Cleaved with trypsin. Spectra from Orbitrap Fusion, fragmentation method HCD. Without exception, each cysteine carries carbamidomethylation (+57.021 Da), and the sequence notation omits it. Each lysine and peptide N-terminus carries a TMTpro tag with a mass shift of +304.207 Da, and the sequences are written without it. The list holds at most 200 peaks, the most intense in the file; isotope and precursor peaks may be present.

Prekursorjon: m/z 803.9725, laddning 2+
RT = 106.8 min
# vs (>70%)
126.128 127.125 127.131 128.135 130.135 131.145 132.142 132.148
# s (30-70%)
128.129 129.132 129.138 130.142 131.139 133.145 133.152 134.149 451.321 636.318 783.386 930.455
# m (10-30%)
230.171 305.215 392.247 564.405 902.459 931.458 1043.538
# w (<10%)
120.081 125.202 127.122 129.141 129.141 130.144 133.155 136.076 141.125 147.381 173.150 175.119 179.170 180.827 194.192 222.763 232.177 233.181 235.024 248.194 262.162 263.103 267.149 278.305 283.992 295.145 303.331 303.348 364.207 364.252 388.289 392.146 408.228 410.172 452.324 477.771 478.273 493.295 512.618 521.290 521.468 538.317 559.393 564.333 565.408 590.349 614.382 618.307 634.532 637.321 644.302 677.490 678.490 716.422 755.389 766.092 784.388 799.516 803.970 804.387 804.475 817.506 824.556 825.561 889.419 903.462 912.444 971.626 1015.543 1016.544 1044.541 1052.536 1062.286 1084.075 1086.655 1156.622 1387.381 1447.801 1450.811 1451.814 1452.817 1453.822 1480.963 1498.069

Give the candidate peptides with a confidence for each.
SEDFFILK (0.99)

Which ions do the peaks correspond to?
126.128: reporter, 128.135: reporter, 132.142: reporter, 127.125: reporter, 127.131: reporter, 130.135: reporter, 131.145: reporter, 132.148: reporter, 131.139: reporter, 128.129: reporter, 133.145: reporter, 130.142: reporter, 133.152: reporter, 129.132: reporter, 129.138: reporter, 134.149: reporter, 636.318: b3, 930.455: b5, 451.321: y1, 783.386: b4, 564.405: y2, 1043.538: b6, 902.459: a5, 931.458: b5 iso1, 305.215: intact tag, 392.247: b1, 120.081: Imm-F, 677.490: y3, 637.321: b3 iso1, 755.389: a4, 824.556: y4, 784.388: b4 iso1, 521.290: b2, 903.462: a5 iso1, 1015.543: a6, 493.295: a2, 971.626: y5, 565.408: y2 iso1, 263.103: int DF, 1044.541: b6 iso1, 804.475: precursor++ iso1, 803.970: precursor++, 452.324: y1 iso1, 618.307: b3-H2O, 295.145: int FF, 1156.622: b7, 364.252: a1, 392.146: int EDF, 133.155: reporter, 1016.544: a6 iso1, 1086.655: y6, 410.172: int DFF, 130.144: reporter, 127.122: reporter, 912.444: b5-H2O, 825.561: y4 iso1, 129.141: reporter, 267.149: int FF-CO, 129.141: reporter, 678.490: y3 iso1, 408.228: int FFI

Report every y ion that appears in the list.
y1, y2, y3, y4, y5 and y6.

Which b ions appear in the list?
b1, b2, b3, b4, b5, b6 and b7.

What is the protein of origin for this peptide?
N-acyl-phosphatidylethanolamine-hydrolyzing phospholipase D (Napepld, Q769K2), residues 372 to 379.

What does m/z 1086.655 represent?
It is y6 at m/z 1086.655: the last 6 residues (DFFILK), charge 1+.